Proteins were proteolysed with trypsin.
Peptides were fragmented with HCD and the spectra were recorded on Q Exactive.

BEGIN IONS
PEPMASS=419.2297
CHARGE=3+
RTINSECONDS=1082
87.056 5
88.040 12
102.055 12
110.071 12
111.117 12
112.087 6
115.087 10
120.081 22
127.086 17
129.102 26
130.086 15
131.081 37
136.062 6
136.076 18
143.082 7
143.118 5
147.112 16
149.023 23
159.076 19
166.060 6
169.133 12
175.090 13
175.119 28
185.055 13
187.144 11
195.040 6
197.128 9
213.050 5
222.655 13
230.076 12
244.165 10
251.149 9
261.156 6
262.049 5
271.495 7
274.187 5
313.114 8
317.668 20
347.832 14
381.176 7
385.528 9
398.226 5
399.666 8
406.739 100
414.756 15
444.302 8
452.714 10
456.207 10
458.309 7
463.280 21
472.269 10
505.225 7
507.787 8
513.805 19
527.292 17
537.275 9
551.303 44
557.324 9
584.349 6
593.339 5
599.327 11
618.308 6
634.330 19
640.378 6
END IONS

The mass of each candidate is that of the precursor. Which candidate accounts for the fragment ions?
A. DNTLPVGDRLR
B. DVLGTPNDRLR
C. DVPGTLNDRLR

The peptide is DNTLPVGDRLR (A).

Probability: 99%
Peak labels: 406.739 y7++ | 175.119 y1 | 463.280 y8++ | 513.805 y9++ | 222.655 y3++ | 230.076 b2 | 88.040 a1 | 599.327 y5-NH3 | 313.114 b3-H2O | 444.302 y3 | 112.087 imm R-NH3 | 87.056 imm N | 398.226 y7-NH3++ | 213.050 b2-NH3